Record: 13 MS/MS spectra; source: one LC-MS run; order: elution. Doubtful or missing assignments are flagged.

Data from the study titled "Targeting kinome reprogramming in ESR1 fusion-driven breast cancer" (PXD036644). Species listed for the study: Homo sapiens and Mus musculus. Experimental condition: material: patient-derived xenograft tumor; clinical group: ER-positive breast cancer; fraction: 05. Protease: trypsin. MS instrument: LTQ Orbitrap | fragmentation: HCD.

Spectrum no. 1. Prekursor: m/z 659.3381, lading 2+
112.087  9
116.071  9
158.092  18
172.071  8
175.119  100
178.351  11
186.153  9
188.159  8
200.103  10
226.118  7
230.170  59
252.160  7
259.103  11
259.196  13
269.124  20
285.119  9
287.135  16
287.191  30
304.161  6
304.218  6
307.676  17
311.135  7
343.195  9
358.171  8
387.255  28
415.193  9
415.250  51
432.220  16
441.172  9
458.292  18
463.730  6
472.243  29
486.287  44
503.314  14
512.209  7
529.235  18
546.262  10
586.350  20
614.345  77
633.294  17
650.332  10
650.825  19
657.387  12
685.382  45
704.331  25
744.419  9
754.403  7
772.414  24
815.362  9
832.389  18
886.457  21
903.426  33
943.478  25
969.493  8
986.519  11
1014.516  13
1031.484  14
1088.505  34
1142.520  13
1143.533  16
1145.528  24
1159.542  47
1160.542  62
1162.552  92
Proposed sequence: [+229.1629]-GQAQASNGAER (very high, 99%)
Molecular formula: C49[13C]4H89N18[15N]O20 | Theoretical neutral mass: 1316.6636 Da | Mass error: -1.5 ppm | Explained intensity: 65% | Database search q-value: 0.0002 | Observed mass: 1316.662 Da
Fragment annotation: 175.119 = y1, 614.345 = b4, 230.170 = cleaved tag, 415.250 = b2, 685.382 = b5, 486.287 = b3, 903.426 = y9, 287.191 = b1, 387.255 = a2, 943.478 = b8, 704.331 = y7, 772.414 = b6, 886.457 = b7, 586.350 = a4, 650.825 = precursor-NH3++, 832.389 = y8, 458.292 = a3, 158.092 = y1-NH3, 529.235 = y5-NH3, 633.294 = y6, 287.135 = y2-NH3, 432.220 = y4, 1031.484 = y10, 1014.516 = b9, 259.196 = a1, 657.387 = a5, 986.519 = a9, 259.103 = internal SNG, 650.332 = precursor-H2O++, 200.103 = internal QA, 546.262 = y5, 815.362 = y8-NH3, 744.419 = a6, 415.193 = y4-NH3, 112.087 = Imm-R-NH3, 172.071 = internal NG, 358.171 = y3-NH3, 754.403 = b6-H2O, 304.161 = y2

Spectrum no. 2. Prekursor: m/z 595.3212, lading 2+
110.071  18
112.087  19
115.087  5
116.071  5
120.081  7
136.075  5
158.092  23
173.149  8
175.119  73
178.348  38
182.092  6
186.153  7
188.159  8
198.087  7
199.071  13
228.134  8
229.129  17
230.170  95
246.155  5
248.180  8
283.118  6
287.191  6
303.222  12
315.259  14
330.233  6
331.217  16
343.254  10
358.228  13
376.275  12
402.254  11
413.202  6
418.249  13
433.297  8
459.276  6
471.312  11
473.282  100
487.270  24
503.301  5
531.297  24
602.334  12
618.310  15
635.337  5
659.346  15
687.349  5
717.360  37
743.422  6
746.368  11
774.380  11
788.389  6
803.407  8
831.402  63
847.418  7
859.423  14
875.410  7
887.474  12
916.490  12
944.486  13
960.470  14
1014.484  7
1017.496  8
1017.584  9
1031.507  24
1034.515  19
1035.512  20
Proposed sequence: [+229.1629]-TAEADGGLAR (very high, 99%)
Molecular formula: C46[13C]4H85N14[15N]O18 | Theoretical neutral mass: 1188.6302 Da | Mass error: -1.9 ppm | Explained intensity: 58% | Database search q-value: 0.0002 | Observed mass: 1188.628 Da
Fragment annotation: 473.282 = y5, 230.170 = cleaved tag, 175.119 = y1, 831.402 = b7, 717.360 = b5, 531.297 = b3, 158.092 = y1-NH3, 112.087 = Imm-R-NH3, 229.129 = y2-NH3, 331.217 = b1, 659.346 = y7, 859.423 = y9, 944.486 = b8, 303.222 = a1, 602.334 = b4, 916.490 = a8, 402.254 = b2, 774.380 = b6, 803.407 = a7, 228.134 = internal GGL, 788.389 = y8, 503.301 = a3, 246.155 = y2

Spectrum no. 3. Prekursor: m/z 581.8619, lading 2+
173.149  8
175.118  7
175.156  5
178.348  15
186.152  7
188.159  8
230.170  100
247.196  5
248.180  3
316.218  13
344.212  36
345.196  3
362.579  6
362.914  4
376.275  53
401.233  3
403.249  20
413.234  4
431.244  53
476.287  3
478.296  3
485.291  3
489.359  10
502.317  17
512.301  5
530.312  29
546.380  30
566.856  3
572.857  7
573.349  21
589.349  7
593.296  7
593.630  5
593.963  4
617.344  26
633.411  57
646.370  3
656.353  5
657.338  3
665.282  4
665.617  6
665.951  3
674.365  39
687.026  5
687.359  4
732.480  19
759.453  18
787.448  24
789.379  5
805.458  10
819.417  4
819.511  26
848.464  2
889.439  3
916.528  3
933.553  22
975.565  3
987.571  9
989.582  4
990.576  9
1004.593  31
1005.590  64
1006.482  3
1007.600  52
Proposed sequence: [+229.1629]-NSVSGIK[+229.1629] (very high, 99%)
Molecular formula: C45[13C]8H93N11[15N]2O15 | Theoretical neutral mass: 1161.7123 Da | Mass error: -2.6 ppm | Explained intensity: 64% | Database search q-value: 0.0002 | Observed mass: 1161.709 Da
Fragment annotation: 230.170 = cleaved tag, 633.411 = y4, 376.275 = y1, 431.244 = b2, 674.365 = b5, 344.212 = b1, 546.380 = y3, 530.312 = b3, 617.344 = b4, 819.511 = y6, 787.448 = b6, 573.349 = precursor-NH3++, 403.249 = a2, 732.480 = y5, 759.453 = a6, 502.317 = a3, 316.218 = a1, 489.359 = y2, 572.857 = precursor-H2O++, 589.349 = a4, 512.301 = b3-H2O, 656.353 = b5-H2O, 413.234 = b2-H2O, 646.370 = a5, 657.338 = b5-NH3

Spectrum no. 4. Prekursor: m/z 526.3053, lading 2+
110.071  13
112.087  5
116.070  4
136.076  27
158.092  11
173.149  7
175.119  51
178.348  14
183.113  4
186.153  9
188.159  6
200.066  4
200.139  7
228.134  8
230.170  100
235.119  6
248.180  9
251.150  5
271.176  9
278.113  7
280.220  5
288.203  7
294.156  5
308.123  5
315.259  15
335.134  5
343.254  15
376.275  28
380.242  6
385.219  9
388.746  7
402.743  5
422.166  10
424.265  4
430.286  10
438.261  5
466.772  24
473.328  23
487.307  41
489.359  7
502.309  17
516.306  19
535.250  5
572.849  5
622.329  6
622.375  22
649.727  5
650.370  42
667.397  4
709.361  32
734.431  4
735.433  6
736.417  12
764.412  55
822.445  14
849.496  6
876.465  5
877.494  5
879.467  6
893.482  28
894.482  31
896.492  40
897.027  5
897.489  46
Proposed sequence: [+229.1629]-ISGYNIR (very high, 99%)
Molecular formula: C44[13C]4H79N12[15N]O13 | Theoretical neutral mass: 1050.6025 Da | Mass error: -6.1 ppm | Explained intensity: 52% | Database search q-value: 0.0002 | Observed mass: 1050.596 Da
Fragment annotation: 230.170 = cleaved tag, 764.412 = b5, 175.119 = y1, 650.370 = b4, 487.307 = b3, 709.361 = y6, 136.076 = Imm-Y, 622.375 = a4, 315.259 = a1, 343.254 = b1, 736.417 = a5, 158.092 = y1-NH3, 430.286 = b2, 422.166 = internal SGYN, 385.219 = y3-NH3, 271.176 = y2-NH3, 288.203 = y2, 849.496 = a6, 622.329 = y5, 112.087 = Imm-R-NH3, 308.123 = internal SGY, 335.134 = internal GYN, 877.494 = b6

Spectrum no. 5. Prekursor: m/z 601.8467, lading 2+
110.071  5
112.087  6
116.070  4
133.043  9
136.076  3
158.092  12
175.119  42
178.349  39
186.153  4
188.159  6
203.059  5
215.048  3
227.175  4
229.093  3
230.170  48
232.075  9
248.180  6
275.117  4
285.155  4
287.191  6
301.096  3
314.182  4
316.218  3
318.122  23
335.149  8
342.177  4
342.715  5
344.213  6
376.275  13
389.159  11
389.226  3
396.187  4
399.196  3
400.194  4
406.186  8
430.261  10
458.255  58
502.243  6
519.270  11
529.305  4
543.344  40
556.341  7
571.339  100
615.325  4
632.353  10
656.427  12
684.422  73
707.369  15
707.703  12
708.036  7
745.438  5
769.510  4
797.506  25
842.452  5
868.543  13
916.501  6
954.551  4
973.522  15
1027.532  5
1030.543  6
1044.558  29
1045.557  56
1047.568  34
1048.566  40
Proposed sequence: [+229.1629]-GGNIILAC[+57.0215]R (very high, 99%)
Molecular formula: C48[13C]4H92N15[15N]O14S | Theoretical neutral mass: 1201.6804 Da | Mass error: -1.3 ppm | Explained intensity: 62% | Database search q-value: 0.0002 | Observed mass: 1201.679 Da
Fragment annotation: 571.339 = b4, 684.422 = b5, 458.255 = b3, 230.170 = cleaved tag, 175.119 = y1, 543.344 = a4, 797.506 = b6, 318.122 = y2-NH3, 868.543 = b7, 656.427 = a5, 158.092 = y1-NH3, 519.270 = y4, 389.159 = y3-NH3, 632.353 = y5, 430.261 = a3, 133.043 = Imm-C(cam), 232.075 = internal AC[+57.0215], 335.149 = y2, 406.186 = y3, 502.243 = y4-NH3, 916.501 = y8, 287.191 = b1, 344.213 = b2, 112.087 = Imm-R-NH3, 745.438 = y6, 842.452 = y7-NH3, 285.155 = internal GNI, 769.510 = a6, 227.175 = internal II, 615.325 = y5-NH3, 316.218 = a2

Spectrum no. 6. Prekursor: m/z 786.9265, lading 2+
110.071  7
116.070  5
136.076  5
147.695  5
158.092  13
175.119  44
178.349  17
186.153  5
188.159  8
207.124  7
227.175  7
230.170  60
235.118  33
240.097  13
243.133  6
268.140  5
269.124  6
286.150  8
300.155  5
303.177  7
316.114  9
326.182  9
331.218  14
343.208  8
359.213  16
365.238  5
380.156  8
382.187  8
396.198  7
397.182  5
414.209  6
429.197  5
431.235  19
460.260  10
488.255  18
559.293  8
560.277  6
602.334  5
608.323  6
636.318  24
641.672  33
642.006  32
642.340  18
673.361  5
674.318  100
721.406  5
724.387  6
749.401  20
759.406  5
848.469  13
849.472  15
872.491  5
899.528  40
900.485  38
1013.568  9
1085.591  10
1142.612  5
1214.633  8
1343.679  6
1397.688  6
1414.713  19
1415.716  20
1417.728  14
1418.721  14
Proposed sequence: [+229.1629]-EEADLLLEQQR (very high, 99%)
Molecular formula: C64[13C]4H114N17[15N]O24 | Theoretical neutral mass: 1571.8358 Da | Mass error: +1.7 ppm | Explained intensity: 53% | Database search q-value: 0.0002 | Observed mass: 1571.838 Da
Fragment annotation: 674.318 = b4, 230.170 = cleaved tag, 175.119 = y1, 899.528 = y7, 900.485 = b6, 431.235 = y3, 488.255 = b2, 359.213 = b1, 331.218 = a1, 158.092 = y1-NH3, 460.260 = a2, 1085.591 = y9, 316.114 = internal EAD, 1013.568 = b7, 1214.633 = y10, 286.150 = y2-NH3, 559.293 = b3, 303.177 = y2, 227.175 = internal LL, 243.133 = internal LE, 560.277 = y4, 414.209 = y3-NH3, 429.197 = internal EADL, 673.361 = y5, 872.491 = a6, 1142.612 = b8, 300.155 = internal ADL
Further peaks fit a co-eluting peptide: [+229.1629]-YGGELVPHFPAR (2+), giving 343.208 = y3, 636.318 = b4, 724.387 = y6, 749.401 = b5, 848.469 = b6

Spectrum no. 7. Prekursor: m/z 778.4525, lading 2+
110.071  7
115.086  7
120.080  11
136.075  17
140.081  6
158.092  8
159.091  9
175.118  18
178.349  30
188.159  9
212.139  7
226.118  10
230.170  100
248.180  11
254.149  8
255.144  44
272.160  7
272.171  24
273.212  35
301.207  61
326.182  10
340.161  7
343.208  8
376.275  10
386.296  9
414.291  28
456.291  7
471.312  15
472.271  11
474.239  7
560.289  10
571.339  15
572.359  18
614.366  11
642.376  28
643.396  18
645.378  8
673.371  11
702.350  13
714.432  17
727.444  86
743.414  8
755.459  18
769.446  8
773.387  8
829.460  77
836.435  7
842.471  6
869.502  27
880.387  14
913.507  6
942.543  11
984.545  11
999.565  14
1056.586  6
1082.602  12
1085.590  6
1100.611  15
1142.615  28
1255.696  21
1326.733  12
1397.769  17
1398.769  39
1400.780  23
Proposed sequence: [+229.1629]-ALGTAADLGTLAPR (very high, 99%)
Molecular formula: C65[13C]4H119N18[15N]O21 | Theoretical neutral mass: 1554.8932 Da | Mass error: -1.8 ppm | Explained intensity: 64% | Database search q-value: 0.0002 | Observed mass: 1554.890 Da
Fragment annotation: 230.170 = cleaved tag, 727.444 = y7, 829.460 = b7, 301.207 = b1, 255.144 = y2-NH3, 273.212 = a1, 414.291 = b2, 1142.615 = y12, 272.171 = y2, 1255.696 = y13, 643.396 = b5, 572.359 = b4, 175.118 = y1, 714.432 = b6, 471.312 = b3, 1100.611 = b10, 999.565 = b9, 1082.602 = b10-H2O, 942.543 = b8, 984.545 = y10, 614.366 = y6, 326.182 = y3-NH3, 386.296 = a2, 158.092 = y1-NH3, 254.149 = internal LGT-H2O, 343.208 = y3, 769.446 = precursor-H2O++, 456.291 = y4, 272.160 = internal LGT, 913.507 = y9, 1085.590 = y11, 842.471 = y8

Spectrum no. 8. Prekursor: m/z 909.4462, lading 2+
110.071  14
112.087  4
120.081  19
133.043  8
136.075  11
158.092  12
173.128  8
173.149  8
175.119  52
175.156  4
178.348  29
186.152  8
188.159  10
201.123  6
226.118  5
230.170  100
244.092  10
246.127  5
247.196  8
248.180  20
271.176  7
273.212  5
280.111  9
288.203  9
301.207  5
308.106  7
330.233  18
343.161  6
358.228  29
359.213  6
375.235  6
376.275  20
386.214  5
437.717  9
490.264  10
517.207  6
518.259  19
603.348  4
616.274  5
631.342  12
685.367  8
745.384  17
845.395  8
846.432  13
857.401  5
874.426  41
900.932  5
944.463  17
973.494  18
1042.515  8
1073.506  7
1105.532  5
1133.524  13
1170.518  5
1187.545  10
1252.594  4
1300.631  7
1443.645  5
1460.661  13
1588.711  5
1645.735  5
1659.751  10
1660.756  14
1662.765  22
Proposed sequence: [+229.1629]-QC[+57.0215]LNEVC[+57.0215]FYSLR (very high, 99%)
Molecular formula: C76[13C]4H125N20[15N]O23S2 | Theoretical neutral mass: 1816.8803 Da | Mass error: -1.4 ppm | Explained intensity: 71% | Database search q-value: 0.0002 | Observed mass: 1816.878 Da
Fragment annotation: 230.170 = cleaved tag, 175.119 = y1, 874.426 = b5, 358.228 = b1, 120.081 = Imm-F, 518.259 = b2, 973.494 = b6, 330.233 = a1, 745.384 = b4, 944.463 = y7, 1133.524 = b7, 1460.661 = y11, 846.432 = a5, 158.092 = y1-NH3, 631.342 = b3, 136.075 = Imm-Y, 490.264 = a2, 1187.545 = y9, 244.092 = internal NE, 288.203 = y2, 280.111 = internal C[+57.0215]F-CO, 845.395 = y6, 133.043 = Imm-C(cam), 173.128 = internal SL-CO, 685.367 = y5, 308.106 = internal C[+57.0215]F, 1073.506 = y8, 1300.631 = y10, 271.176 = y2-NH3, 343.161 = internal NEV, 201.123 = internal SL, 517.207 = internal C[+57.0215]LNE, 375.235 = y3, 900.932 = precursor-NH3++, 857.401 = b5-NH3, 1443.645 = b9, 1105.532 = a7, 1170.518 = y9-NH3, 112.087 = Imm-R-NH3, 603.348 = a3

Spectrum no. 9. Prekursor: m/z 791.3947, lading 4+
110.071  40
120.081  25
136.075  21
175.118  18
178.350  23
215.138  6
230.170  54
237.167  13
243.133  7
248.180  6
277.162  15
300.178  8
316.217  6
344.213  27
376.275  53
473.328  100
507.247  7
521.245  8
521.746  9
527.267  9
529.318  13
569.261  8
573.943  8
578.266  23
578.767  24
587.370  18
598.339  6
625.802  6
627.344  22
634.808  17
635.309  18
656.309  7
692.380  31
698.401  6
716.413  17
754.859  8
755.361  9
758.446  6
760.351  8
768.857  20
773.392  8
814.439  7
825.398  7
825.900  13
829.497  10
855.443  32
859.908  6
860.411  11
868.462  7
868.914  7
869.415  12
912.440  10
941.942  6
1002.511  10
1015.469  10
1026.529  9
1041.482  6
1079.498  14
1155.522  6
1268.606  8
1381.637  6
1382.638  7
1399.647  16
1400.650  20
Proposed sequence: [+229.1629]-NPWSM[+15.9949]DENLMHISYEAGILENPK[+229.1629] (low, 55%) or [+229.1629]-NPWSMDENLM[+15.9949]HISYEAGILENPK[+229.1629] (very low, 35%)
Observed mass: 3161.550 Da
Fragment annotation, assuming the first: 473.328 = y2, 230.170 = cleaved tag, 376.275 = y1, 110.071 = Imm-H, 344.213 = b1, 627.344 = b3, 136.075 = Imm-Y, 1400.650 = b10-CH4SO M+1, 587.370 = y3, 716.413 = y4, 634.808 = y20++++, 1399.647 = b10-CH4SO, 237.167 = y2++, 912.440 = b6-CH4SO, 829.497 = y5, 1268.606 = y20++, 698.401 = y4-H2O, 1041.482 = b7-CH4SO, 1155.522 = b8-CH4SO, 316.217 = a1

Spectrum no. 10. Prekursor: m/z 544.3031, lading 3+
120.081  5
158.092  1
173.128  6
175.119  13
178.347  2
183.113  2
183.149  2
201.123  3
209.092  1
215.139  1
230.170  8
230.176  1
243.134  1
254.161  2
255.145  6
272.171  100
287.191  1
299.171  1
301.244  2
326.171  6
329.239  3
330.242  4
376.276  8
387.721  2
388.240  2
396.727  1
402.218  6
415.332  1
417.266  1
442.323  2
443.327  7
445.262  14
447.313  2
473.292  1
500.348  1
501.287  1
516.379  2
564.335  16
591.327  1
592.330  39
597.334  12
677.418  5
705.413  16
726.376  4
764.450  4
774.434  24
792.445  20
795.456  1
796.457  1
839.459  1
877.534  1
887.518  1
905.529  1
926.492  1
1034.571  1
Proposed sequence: [+229.1629]-GTGFLSIEPLDPR (very high, 99%)
Molecular formula: C71[13C]4H120N17[15N]O22 | Theoretical neutral mass: 1629.8929 Da | Mass error: -3.3 ppm | Explained intensity: 86% | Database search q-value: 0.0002 | Observed mass: 1629.887 Da
Fragment annotation: 272.171 = y2, 592.330 = b4, 774.434 = b6-H2O, 792.445 = b6, 564.335 = a4, 705.413 = b5, 445.262 = b3, 175.119 = y1, 597.334 = y5, 230.170 = cleaved tag, 173.128 = internal LS-CO, 255.145 = y2-NH3, 326.171 = internal PLD, 677.418 = a5, 120.081 = Imm-F, 764.450 = a6, 726.376 = y6, 201.123 = internal LS, 183.113 = internal LS-H2O, 254.161 = y2-H2O, 388.240 = b2, 905.529 = b7, 926.492 = y8, 299.171 = y5++, 877.534 = a7, 215.139 = internal IE-CO, 158.092 = y1-NH3, 839.459 = y7, 287.191 = b1, 1034.571 = b8, 887.518 = b7-H2O, 243.134 = internal IE, 417.266 = a3

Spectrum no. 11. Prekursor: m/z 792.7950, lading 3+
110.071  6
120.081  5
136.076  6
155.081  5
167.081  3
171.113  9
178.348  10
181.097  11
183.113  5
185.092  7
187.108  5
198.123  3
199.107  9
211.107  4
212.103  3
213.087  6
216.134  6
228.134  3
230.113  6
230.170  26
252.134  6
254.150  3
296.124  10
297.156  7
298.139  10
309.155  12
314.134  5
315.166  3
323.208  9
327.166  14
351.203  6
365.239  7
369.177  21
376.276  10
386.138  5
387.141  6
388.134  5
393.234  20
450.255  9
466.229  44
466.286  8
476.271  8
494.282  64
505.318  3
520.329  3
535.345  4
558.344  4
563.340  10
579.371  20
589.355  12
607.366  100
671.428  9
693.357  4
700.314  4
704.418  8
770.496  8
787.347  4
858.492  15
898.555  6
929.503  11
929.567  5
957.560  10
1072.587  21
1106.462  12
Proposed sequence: [+229.1629]-LNTLVQISVIHPVEQSLTR (high, 90%)
Molecular formula: C103[13C]4H183N28[15N]O31 | Theoretical neutral mass: 2375.3739 Da | Mass error: -4.5 ppm | Explained intensity: 10% | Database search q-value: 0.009 | Observed mass: 2375.363 Da
Fragment annotation: 230.170 = cleaved tag, 929.503 = y8, 671.428 = b4, 770.496 = b5, 110.071 = Imm-H, 898.555 = b6, 558.344 = b3

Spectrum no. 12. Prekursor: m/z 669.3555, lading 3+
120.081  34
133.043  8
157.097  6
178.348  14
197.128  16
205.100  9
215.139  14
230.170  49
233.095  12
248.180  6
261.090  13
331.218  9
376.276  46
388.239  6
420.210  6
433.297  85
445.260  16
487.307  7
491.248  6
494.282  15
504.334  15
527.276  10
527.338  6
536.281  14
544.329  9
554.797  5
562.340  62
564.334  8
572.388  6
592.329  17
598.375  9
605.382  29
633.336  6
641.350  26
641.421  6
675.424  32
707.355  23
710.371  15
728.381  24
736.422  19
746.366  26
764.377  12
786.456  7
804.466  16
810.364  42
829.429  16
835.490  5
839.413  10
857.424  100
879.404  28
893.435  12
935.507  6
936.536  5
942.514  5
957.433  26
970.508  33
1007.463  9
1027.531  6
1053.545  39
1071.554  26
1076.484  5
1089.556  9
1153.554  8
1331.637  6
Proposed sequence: [+229.1629]-TYFSELTMELEGK[+229.1629] (very high, 99%)
Molecular formula: C85[13C]8H146N16[15N]2O28S | Theoretical neutral mass: 2005.0484 Da | Mass error: -1.8 ppm | Explained intensity: 63% | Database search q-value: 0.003 | Observed mass: 2005.045 Da
Fragment annotation: 857.424 = b5, 433.297 = y2, 562.340 = y3, 230.170 = cleaved tag, 376.276 = y1, 1053.545 = b7-H2O, 120.081 = Imm-F, 970.508 = b6, 675.424 = y4, 641.350 = b3, 1071.554 = b7, 728.381 = b4, 804.466 = y5, 197.128 = internal LT-H2O, 829.429 = a5, 710.371 = b4-H2O, 494.282 = b2, 215.139 = internal LT, 261.090 = internal ME, 233.095 = internal TM, 839.413 = b5-H2O, 544.329 = y3-H2O, 205.100 = internal TM-CO, 331.218 = b1, 786.456 = y5-H2O, 935.507 = y6, 1331.637 = b9, 942.514 = a6

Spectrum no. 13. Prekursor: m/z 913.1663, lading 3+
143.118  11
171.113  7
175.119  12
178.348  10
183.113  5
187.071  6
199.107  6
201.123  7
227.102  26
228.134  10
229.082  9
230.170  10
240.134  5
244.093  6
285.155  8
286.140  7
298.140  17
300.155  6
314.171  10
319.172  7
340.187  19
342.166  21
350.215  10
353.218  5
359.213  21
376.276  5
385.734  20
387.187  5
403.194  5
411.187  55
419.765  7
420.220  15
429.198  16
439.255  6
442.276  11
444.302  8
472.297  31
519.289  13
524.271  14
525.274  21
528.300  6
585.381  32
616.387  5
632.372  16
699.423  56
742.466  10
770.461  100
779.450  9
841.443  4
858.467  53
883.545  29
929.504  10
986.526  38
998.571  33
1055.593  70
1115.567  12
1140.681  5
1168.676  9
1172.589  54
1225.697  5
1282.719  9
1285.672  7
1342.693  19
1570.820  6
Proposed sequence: [+229.1629]-EIINAIDGIGGLGIGEGAPEIVTGSR (very high, 99%)
Molecular formula: C116[13C]4H202N31[15N]O40 | Theoretical neutral mass: 2736.4861 Da | Mass error: -3.3 ppm | Explained intensity: 77% | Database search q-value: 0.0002 | Observed mass: 2736.477 Da
Fragment annotation: 770.461 = b5, 1055.593 = b8, 699.423 = b4, 1172.589 = y12, 858.467 = y8, 986.526 = y10, 998.571 = b7, 585.381 = b3, 472.297 = b2, 883.545 = b6, 227.102 = internal PE, 359.213 = b1, 340.187 = internal PEI, 1342.693 = y14, 298.140 = internal APE, 632.372 = y6, 420.220 = y4, 519.289 = y5, 1115.567 = y11, 175.119 = y1, 143.118 = internal GI-CO, 929.504 = y9, 230.170 = cleaved tag, 228.134 = internal IN, 742.466 = a5, 1282.719 = b11, 1168.676 = b9, 285.155 = internal GIGG, 444.302 = a2, 171.113 = internal GI, 1285.672 = y13, 201.123 = internal VT, 319.172 = y3, 286.140 = internal IDG, 244.093 = internal GEG, 187.071 = internal GE, 300.155 = internal AID, 199.107 = internal PE-CO, 439.255 = internal PEIV, 1225.697 = b10, 1140.681 = a9, 403.194 = y4-NH3, 183.113 = internal VT-H2O, 841.443 = y8-NH3